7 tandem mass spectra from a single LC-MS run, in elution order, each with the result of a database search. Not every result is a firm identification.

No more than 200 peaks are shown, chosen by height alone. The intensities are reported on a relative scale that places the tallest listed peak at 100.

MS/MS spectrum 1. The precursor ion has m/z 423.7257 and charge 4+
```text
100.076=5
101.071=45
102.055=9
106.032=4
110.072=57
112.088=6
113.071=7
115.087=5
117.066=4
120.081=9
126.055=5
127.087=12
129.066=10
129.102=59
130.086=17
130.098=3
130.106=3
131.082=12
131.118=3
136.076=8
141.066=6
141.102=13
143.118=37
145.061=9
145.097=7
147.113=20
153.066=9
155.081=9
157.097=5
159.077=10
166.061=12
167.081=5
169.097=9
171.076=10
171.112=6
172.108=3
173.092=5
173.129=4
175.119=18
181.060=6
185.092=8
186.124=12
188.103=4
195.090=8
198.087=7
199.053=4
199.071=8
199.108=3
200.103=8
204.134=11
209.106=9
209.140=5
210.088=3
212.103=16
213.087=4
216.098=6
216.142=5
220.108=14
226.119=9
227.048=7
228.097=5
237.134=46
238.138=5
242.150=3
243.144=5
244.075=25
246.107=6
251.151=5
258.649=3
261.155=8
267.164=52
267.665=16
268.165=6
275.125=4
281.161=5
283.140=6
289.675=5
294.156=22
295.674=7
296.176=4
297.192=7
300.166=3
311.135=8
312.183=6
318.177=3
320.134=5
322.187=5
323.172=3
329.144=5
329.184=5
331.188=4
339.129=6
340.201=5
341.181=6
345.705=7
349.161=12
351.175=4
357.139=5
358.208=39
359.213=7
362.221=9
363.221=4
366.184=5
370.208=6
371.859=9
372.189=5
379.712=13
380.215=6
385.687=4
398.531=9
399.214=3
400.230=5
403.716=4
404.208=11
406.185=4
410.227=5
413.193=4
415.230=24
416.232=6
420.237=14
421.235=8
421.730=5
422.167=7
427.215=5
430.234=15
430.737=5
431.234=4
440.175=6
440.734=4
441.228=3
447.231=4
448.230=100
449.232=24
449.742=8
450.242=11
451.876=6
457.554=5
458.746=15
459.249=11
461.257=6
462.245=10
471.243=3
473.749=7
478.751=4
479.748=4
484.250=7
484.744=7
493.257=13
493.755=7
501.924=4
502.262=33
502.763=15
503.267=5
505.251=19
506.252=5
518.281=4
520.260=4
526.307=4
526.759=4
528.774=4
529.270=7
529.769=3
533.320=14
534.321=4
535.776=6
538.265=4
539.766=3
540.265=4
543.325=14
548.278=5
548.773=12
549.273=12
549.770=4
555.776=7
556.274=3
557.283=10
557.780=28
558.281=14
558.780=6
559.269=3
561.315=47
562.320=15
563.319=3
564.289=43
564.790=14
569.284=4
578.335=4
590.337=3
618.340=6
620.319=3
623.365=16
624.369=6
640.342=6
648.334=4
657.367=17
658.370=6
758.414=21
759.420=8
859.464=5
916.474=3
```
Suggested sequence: VHGPGIQSGTTNK(+57.02)PNK (confidence 75%)
Peak labels: [(147.113, "y1"), (261.155, "y2"), (131.082, "y2++"), (358.208, "y3"), (543.325, "y4"), (657.367, "y5"), (329.184, "y5++"), (758.414, "y6"), (379.712, "y6++"), (859.464, "y7"), (430.234, "y7++"), (458.746, "y8++"), (502.262, "y9++"), (237.134, "b2"), (294.156, "b3"), (448.230, "b5"), (561.315, "b6"), (281.161, "b6++"), (129.102, "y1-H2O"), (130.086, "y1-NH3"), (243.144, "y2-H2O"), (341.181, "y3-NH3"), (640.342, "y5-NH3"), (449.742, "y8-H2O++"), (493.257, "y9-H2O++"), (557.283, "y10-H2O++"), (557.780, "y10-NH3++"), (209.140, "a2"), (420.237, "a5"), (533.320, "a6"), (212.103, "internal GPG"), (228.097, "internal SGT-H2O"), (246.107, "internal SGT"), (268.165, "internal PGI"), (349.161, "internal HGPG"), (101.071, "imm Q"), (110.072, "imm H"), (130.106, "y1-H2O isotope"), (238.138, "b2 isotope"), (359.213, "y3 isotope"), (380.215, "y6++ isotope"), (430.737, "y7++ isotope"), (449.232, "b5 isotope"), (459.249, "y8++ isotope"), (493.755, "y9-H2O++ isotope"), (502.763, "y9++ isotope"), (503.267, "y9++ 2nd isotope"), (534.321, "a6 isotope"), (558.281, "y10-NH3++ isotope"), (558.780, "y10-NH3++ 2nd isotope"), (562.320, "b6 isotope"), (563.319, "b6 2nd isotope"), (658.370, "y5 isotope"), (759.420, "y6 isotope")]

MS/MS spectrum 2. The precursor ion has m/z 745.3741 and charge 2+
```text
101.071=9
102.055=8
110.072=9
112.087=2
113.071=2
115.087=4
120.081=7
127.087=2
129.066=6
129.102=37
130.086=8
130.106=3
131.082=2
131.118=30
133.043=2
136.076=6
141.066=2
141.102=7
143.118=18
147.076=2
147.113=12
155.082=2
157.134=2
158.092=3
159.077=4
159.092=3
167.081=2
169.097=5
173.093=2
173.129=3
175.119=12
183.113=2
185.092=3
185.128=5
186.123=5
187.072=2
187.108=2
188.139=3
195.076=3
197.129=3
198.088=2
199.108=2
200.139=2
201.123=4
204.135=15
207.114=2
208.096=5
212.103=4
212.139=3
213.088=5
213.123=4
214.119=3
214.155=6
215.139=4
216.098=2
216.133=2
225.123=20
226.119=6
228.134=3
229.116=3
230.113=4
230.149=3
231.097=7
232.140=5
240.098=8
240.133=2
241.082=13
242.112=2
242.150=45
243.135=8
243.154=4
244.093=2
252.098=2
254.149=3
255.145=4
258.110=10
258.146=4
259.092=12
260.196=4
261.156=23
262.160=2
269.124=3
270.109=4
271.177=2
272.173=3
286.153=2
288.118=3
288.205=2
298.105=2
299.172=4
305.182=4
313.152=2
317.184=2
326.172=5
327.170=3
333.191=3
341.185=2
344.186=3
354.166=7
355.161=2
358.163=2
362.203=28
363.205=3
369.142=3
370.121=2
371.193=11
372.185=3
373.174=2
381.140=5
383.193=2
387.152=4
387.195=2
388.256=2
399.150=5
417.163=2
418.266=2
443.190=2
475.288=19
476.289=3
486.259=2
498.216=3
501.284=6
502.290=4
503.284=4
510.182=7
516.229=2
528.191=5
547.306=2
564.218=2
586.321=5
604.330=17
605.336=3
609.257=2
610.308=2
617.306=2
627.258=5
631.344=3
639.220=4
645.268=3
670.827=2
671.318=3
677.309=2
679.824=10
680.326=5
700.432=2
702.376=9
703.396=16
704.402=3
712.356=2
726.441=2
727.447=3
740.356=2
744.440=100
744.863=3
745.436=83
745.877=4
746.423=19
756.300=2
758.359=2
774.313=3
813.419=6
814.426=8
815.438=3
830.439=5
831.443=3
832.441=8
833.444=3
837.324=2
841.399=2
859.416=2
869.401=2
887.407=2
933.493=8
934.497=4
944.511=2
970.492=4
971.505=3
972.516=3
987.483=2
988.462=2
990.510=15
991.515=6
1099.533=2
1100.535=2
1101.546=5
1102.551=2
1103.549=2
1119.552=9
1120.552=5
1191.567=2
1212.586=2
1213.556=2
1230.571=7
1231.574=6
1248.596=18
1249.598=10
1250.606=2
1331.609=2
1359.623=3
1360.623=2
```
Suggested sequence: unassigned

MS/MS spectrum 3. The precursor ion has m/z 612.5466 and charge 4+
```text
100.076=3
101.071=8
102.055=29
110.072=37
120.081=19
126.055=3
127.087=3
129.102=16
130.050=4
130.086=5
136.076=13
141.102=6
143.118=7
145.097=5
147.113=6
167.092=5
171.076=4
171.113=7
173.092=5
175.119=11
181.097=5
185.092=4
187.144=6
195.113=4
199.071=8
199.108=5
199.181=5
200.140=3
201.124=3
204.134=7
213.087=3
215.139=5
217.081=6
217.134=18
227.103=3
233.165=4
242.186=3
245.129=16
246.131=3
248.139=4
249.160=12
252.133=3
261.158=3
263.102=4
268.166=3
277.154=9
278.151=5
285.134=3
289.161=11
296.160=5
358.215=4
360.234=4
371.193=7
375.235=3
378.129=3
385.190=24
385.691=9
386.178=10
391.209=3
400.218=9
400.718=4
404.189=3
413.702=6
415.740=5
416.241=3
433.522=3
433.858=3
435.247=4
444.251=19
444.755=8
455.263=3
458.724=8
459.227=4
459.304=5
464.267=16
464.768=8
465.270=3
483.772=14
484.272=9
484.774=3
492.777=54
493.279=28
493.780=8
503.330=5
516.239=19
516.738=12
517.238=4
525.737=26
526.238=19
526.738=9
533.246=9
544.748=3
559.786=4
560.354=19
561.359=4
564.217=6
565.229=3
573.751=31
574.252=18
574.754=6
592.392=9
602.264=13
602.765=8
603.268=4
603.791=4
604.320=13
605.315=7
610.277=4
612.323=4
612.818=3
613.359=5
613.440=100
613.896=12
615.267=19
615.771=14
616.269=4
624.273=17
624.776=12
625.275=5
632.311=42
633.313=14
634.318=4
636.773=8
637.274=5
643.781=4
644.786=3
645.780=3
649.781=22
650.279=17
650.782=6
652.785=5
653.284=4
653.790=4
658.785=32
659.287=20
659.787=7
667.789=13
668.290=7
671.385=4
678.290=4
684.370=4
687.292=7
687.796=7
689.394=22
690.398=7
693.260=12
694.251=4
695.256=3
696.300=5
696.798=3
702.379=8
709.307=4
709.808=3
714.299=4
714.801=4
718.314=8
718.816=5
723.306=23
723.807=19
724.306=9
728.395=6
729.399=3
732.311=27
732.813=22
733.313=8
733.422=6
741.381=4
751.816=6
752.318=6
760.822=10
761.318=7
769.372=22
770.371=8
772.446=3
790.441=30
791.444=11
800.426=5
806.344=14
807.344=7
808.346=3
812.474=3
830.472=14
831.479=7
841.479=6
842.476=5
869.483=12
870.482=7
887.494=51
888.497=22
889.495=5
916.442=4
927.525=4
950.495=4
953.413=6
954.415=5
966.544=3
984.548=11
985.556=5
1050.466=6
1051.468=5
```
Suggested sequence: unidentified

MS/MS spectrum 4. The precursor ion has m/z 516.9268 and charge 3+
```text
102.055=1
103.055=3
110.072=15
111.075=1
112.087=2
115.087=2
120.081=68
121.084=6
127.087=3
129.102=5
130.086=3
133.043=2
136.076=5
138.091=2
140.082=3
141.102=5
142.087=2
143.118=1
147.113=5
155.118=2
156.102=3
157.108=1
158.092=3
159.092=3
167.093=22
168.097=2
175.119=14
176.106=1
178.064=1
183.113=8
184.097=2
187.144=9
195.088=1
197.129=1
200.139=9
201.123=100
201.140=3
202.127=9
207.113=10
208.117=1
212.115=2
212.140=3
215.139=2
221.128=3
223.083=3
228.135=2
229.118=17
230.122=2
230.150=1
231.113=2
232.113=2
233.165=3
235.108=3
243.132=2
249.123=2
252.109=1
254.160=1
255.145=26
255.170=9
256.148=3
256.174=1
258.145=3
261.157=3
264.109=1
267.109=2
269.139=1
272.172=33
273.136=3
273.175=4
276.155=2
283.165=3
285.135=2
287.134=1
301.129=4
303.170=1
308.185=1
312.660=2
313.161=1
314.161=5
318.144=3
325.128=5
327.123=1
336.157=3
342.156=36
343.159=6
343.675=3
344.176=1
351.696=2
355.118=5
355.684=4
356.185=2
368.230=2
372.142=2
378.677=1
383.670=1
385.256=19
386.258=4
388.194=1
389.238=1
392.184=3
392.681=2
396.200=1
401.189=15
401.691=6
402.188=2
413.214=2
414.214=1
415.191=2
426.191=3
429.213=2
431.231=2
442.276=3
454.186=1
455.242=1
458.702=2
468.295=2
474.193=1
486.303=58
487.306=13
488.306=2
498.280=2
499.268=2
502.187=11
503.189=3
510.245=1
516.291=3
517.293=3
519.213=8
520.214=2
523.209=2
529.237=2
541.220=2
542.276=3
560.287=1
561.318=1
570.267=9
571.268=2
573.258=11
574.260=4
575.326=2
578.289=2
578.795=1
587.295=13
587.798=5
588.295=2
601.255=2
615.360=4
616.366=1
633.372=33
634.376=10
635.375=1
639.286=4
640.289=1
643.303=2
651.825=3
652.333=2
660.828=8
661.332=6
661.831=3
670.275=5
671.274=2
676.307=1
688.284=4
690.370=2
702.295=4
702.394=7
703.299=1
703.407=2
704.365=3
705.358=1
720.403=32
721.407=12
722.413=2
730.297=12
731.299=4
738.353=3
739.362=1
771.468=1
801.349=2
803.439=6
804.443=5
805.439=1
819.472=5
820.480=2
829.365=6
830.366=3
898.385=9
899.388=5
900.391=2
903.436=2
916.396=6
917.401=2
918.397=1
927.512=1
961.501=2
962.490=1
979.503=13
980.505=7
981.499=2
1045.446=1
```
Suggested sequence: DLFH(+57.02)C(+57.02)VSFTLPR (confidence 90%)
Chemical formula: C70H105N19O19S
Peak labels: [(175.119, "y1"), (272.172, "y2"), (385.256, "y3"), (486.303, "y4"), (633.372, "y5"), (720.403, "y6"), (819.472, "y7"), (979.503, "y8"), (587.295, "y9++"), (660.828, "y10++"), (229.118, "b2"), (570.267, "b4"), (730.297, "b5"), (829.365, "b6"), (415.191, "b6++"), (916.396, "b7"), (458.702, "b7++"), (157.108, "y1-H2O"), (158.092, "y1-NH3"), (254.160, "y2-H2O"), (255.145, "y2-NH3"), (368.230, "y3-NH3"), (468.295, "y4-H2O"), (615.360, "y5-H2O"), (308.185, "y5-H2O++"), (702.394, "y6-H2O"), (351.696, "y6-H2O++"), (961.501, "y8-H2O"), (578.289, "y9-H2O++"), (651.825, "y10-H2O++"), (898.385, "b7-H2O"), (1045.446, "b8-H2O"), (201.123, "a2"), (542.276, "a4"), (187.144, "internal TL-CO"), (197.129, "internal TL-H2O"), (207.113, "internal SF-CO"), (215.139, "internal TL"), (221.128, "internal FT-CO"), (231.113, "internal FT-H2O"), (235.108, "internal SF"), (249.123, "internal FT"), (314.161, "internal FH(+57.02)-CO"), (318.144, "internal SFT-H2O"), (327.123, "internal H(+57.02)C(+57.02)-CO"), (336.157, "internal SFT"), (342.156, "internal FH(+57.02)"), (355.118, "internal H(+57.02)C(+57.02)"), (454.186, "internal H(+57.02)C(+57.02)V"), (455.242, "internal LFH(+57.02)"), (502.187, "internal FH(+57.02)C(+57.02)"), (541.220, "internal H(+57.02)C(+57.02)VS"), (601.255, "internal FH(+57.02)C(+57.02)V"), (110.072, "imm H"), (112.087, "imm R-NH3"), (120.081, "imm F"), (133.043, "imm C(cam)"), (111.075, "imm H isotope"), (121.084, "imm F isotope"), (202.127, "a2 isotope"), (208.117, "internal SF-CO isotope"), (230.122, "b2 isotope"), (256.148, "y2-NH3 isotope"), (273.175, "y2 isotope"), (343.159, "internal FH(+57.02) isotope"), (386.258, "y3 isotope"), (487.306, "y4 isotope"), (488.306, "y4 2nd isotope"), (503.189, "internal FH(+57.02)C(+57.02) isotope"), (571.268, "b4 isotope"), (578.795, "y9-H2O++ isotope"), (587.798, "y9++ isotope"), (588.295, "y9++ 2nd isotope"), (616.366, "y5-H2O isotope"), (634.376, "y5 isotope"), (635.375, "y5 2nd isotope"), (652.333, "y10-H2O++ isotope"), (661.332, "y10++ isotope"), (661.831, "y10++ 2nd isotope"), (721.407, "y6 isotope"), (722.413, "y6 2nd isotope"), (731.299, "b5 isotope"), (820.480, "y7 isotope"), (830.366, "b6 isotope"), (899.388, "b7-H2O isotope"), (900.391, "b7-H2O 2nd isotope"), (917.401, "b7 isotope"), (918.397, "b7 2nd isotope"), (980.505, "y8 isotope")]

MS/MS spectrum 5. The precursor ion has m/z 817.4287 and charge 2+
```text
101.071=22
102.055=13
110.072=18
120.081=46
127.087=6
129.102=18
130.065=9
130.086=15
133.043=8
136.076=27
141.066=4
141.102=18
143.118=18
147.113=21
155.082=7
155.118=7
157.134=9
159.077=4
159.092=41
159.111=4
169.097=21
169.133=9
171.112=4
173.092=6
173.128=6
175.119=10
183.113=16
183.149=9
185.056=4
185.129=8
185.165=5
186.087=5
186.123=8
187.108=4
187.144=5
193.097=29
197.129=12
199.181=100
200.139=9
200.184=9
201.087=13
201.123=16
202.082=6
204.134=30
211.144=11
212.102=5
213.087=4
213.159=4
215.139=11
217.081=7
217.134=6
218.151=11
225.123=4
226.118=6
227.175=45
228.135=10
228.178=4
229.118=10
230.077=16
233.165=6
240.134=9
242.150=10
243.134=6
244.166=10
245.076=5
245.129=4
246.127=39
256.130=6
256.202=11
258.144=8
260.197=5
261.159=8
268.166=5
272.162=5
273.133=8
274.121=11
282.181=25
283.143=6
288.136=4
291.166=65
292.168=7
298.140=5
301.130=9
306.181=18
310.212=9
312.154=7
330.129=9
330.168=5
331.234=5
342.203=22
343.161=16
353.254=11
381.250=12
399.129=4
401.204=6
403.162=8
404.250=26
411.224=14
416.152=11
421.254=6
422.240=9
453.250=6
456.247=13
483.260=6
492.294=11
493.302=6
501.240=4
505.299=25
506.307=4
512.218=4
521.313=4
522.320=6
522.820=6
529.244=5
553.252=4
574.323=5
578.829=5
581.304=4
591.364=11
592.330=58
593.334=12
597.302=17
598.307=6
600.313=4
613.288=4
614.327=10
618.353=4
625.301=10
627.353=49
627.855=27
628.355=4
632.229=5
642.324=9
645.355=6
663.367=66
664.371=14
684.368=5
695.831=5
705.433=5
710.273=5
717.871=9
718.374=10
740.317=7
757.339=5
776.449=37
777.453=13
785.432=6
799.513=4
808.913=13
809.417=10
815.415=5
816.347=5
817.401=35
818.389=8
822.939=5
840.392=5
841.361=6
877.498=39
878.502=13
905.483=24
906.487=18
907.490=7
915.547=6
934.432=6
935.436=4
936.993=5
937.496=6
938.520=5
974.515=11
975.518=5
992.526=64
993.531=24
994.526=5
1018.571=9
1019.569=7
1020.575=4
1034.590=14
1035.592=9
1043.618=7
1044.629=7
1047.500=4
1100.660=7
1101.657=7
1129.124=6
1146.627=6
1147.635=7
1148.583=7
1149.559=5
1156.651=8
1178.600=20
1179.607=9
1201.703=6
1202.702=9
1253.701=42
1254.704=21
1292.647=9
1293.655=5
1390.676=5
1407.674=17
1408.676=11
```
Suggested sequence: no reliable match

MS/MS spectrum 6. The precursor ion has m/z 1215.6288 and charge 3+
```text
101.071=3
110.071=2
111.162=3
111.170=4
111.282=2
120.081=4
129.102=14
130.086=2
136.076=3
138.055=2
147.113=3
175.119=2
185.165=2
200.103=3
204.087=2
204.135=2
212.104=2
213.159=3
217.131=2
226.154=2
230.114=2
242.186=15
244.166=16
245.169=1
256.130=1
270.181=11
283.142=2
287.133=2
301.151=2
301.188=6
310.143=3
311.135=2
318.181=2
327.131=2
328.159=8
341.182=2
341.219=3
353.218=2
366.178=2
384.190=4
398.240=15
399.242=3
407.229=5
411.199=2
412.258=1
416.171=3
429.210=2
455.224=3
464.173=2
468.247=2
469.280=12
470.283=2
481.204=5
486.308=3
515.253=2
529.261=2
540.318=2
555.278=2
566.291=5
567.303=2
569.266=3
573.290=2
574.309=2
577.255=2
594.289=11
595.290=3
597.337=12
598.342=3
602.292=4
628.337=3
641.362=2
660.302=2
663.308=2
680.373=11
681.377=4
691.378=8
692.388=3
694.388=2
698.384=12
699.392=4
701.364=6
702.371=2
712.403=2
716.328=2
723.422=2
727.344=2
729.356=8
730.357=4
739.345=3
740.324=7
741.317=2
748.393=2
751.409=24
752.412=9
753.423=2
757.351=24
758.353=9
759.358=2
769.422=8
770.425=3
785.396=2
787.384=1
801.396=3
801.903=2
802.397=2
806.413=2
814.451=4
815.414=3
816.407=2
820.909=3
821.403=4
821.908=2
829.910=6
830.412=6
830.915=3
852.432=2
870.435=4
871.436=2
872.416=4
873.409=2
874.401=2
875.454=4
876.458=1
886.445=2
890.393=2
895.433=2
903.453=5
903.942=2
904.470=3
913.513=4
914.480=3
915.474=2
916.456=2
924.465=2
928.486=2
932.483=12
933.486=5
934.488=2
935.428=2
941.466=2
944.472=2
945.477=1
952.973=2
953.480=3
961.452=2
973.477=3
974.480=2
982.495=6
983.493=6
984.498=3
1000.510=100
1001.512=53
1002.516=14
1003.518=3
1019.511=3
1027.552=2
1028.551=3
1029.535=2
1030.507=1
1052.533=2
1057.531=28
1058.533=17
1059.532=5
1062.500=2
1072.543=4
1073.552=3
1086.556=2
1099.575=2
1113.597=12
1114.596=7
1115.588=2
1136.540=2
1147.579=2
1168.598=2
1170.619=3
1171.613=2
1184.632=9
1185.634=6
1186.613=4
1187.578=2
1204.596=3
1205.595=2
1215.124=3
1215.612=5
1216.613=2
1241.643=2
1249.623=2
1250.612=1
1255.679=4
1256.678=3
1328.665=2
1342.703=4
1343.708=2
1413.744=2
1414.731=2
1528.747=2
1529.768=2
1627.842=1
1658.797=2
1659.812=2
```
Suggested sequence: (+57.02)-VIQAQTAYSANPASQAFVLVDASAALPPDGNLYPK (confidence 75%)
Peak labels: [(147.113, "y1"), (244.166, "y2"), (407.229, "y3"), (691.378, "y6"), (806.413, "y7"), (903.453, "y8"), (1000.510, "y9"), (1113.597, "y10"), (1184.632, "y11"), (1255.679, "y12"), (628.337, "y12++"), (1342.703, "y13"), (1413.744, "y14"), (1627.842, "y16"), (270.181, "b2"), (398.240, "b3"), (469.280, "b4"), (597.337, "b5"), (698.384, "b6"), (769.422, "b7"), (932.483, "b8"), (1019.511, "b9"), (1204.596, "b11"), (130.086, "y1-NH3"), (226.154, "y2-H2O"), (982.495, "y9-H2O"), (983.493, "y9-NH3"), (680.373, "b6-H2O"), (751.409, "b7-H2O"), (914.480, "b8-H2O"), (1072.543, "b10-H2O"), (1187.578, "b11-NH3"), (129.102, "a1"), (242.186, "a2"), (185.165, "internal VL-CO"), (200.103, "internal QA"), (212.104, "internal NP"), (213.159, "internal VL"), (230.114, "internal QT"), (256.130, "internal PAS"), (283.142, "internal ANP"), (287.133, "internal ASQ"), (301.151, "internal AQT"), (318.181, "internal AFV"), (328.159, "internal QAQ"), (353.218, "internal AALP"), (384.190, "internal PASQ"), (429.210, "internal QAQT"), (455.224, "internal PASQA"), (481.204, "internal PPDGN"), (594.289, "internal PPDGNL"), (602.292, "internal PASQAF"), (660.302, "internal PDGNLY"), (101.071, "imm Q"), (120.081, "imm F"), (136.076, "imm Y"), (245.169, "y2 isotope"), (399.242, "b3 isotope"), (470.283, "b4 isotope"), (595.290, "internal PPDGNL isotope"), (598.342, "b5 isotope"), (681.377, "b6-H2O isotope"), (692.388, "y6 isotope"), (699.392, "b6 isotope"), (752.412, "b7-H2O isotope"), (770.425, "b7 isotope"), (933.486, "b8 isotope"), (934.488, "b8 2nd isotope"), (984.498, "y9-NH3 isotope"), (1001.512, "y9 isotope"), (1002.516, "y9 2nd isotope"), (1003.518, "y9 3rd isotope"), (1073.552, "b10-H2O isotope"), (1114.596, "y10 isotope"), (1185.634, "y11 isotope"), (1205.595, "b11 isotope"), (1256.678, "y12 isotope"), (1343.708, "y13 isotope")]

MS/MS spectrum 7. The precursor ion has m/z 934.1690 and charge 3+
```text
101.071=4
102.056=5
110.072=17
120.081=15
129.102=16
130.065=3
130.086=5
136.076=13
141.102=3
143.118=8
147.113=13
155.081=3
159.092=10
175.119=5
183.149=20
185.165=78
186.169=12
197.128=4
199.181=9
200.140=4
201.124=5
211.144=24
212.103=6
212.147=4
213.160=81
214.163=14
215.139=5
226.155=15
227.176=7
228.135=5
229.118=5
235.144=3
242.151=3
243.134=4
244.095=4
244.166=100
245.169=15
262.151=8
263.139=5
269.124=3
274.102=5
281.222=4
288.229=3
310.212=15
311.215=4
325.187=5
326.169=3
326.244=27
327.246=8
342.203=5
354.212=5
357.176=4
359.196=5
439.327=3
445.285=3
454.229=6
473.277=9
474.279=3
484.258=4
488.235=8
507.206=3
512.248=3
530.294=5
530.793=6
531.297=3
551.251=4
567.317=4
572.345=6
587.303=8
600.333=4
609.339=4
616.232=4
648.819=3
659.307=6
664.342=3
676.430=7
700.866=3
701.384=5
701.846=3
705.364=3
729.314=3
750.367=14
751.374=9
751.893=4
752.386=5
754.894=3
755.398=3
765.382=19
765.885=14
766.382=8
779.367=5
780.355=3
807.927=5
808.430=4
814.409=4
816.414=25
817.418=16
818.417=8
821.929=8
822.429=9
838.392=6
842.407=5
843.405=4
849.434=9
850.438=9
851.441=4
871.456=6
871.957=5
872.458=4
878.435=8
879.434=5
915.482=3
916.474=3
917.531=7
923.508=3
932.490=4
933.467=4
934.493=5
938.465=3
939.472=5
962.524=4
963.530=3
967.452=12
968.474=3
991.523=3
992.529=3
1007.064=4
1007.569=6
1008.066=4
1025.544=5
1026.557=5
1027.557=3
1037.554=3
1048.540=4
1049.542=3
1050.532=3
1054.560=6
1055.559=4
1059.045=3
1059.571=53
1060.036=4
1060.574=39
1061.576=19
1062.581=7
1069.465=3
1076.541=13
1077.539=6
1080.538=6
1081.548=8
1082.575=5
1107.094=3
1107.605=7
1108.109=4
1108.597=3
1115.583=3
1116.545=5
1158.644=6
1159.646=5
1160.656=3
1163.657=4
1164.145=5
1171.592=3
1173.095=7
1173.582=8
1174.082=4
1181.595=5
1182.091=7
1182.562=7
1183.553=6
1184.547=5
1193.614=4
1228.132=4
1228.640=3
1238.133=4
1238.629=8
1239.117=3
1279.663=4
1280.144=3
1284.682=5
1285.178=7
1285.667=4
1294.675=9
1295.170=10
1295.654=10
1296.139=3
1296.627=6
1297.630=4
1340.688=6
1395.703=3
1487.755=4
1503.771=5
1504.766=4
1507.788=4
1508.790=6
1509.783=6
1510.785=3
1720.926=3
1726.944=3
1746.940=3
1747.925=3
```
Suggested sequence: IVLLDESFHPLNELVPLVYVEDPK + a sodium ion in place of a proton (+21.982 Da) (site open) (confidence 90%)
Protein's organism: Bos taurus
Peak labels: [(147.113, "y1"), (244.166, "y2"), (359.196, "y3"), (488.235, "y4"), (587.303, "y5"), (750.367, "y6"), (849.434, "y7"), (962.524, "y8"), (1059.571, "y9"), (530.294, "y9++"), (1158.644, "y10"), (1048.540, "y18++"), (1181.595, "y20++"), (1238.133, "y21++"), (1294.675, "y22++"), (213.160, "b2"), (326.244, "b3"), (439.327, "b4"), (939.472, "b8"), (1076.541, "b9"), (1173.582, "b10"), (700.866, "b12++"), (765.382, "b13++"), (821.929, "b14++"), (871.456, "b15++"), (1107.605, "b19++"), (129.102, "y1-H2O"), (130.086, "y1-NH3"), (226.155, "y2-H2O"), (185.165, "a2"), (183.149, "internal PL-CO"), (197.128, "internal VP"), (199.181, "internal LL-CO"), (200.140, "internal LN-CO"), (201.124, "internal VE-CO"), (211.144, "internal PL"), (215.139, "internal EL-CO"), (227.176, "internal LL"), (228.135, "internal LN"), (229.118, "internal VE"), (235.144, "internal VY-CO"), (243.134, "internal EL"), (244.095, "internal NE"), (263.139, "internal VY"), (310.212, "internal LVP"), (325.187, "internal PLN"), (342.203, "internal ELV"), (357.176, "internal LNE"), (454.229, "internal PLNE"), (473.277, "internal PLVY"), (507.206, "internal YVED"), (567.317, "internal PLNEL"), (572.345, "internal PLVYV"), (701.384, "internal PLVYVE"), (102.056, "imm E"), (110.072, "imm H"), (120.081, "imm F"), (136.076, "imm Y"), (186.169, "a2 isotope"), (212.147, "internal PL isotope"), (214.163, "b2 isotope"), (245.169, "y2 isotope"), (311.215, "internal LVP isotope"), (327.246, "b3 isotope"), (474.279, "internal PLVY isotope"), (530.793, "y9++ isotope"), (531.297, "y9++ 2nd isotope"), (751.374, "y6 isotope"), (765.885, "b13++ isotope"), (766.382, "b13++ 2nd isotope"), (822.429, "b14++ isotope"), (850.438, "y7 isotope"), (851.441, "y7 2nd isotope"), (871.957, "b15++ isotope"), (872.458, "b15++ 2nd isotope"), (963.530, "y8 isotope"), (1060.574, "y9 isotope"), (1061.576, "y9 2nd isotope"), (1062.581, "y9 3rd isotope"), (1077.539, "b9 isotope"), (1108.109, "b19++ isotope"), (1159.646, "y10 isotope"), (1160.656, "y10 2nd isotope"), (1182.091, "y20++ isotope"), (1238.629, "y21++ isotope"), (1295.170, "y22++ isotope")]

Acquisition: Species listed for the study: Homo sapiens and Mus musculus. The study profiles the proteome of exosomes and exomeres from cancer cell lines, tissue explants, plasma and other bodily fluids to find pan-exosome markers and cancer-specific exosomal protein biomarkers. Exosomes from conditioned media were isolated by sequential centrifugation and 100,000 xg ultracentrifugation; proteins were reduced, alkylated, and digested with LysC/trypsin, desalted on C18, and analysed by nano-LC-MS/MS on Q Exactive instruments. Proteolytic enzyme: trypsin. Fragmentation was carried out by HCD.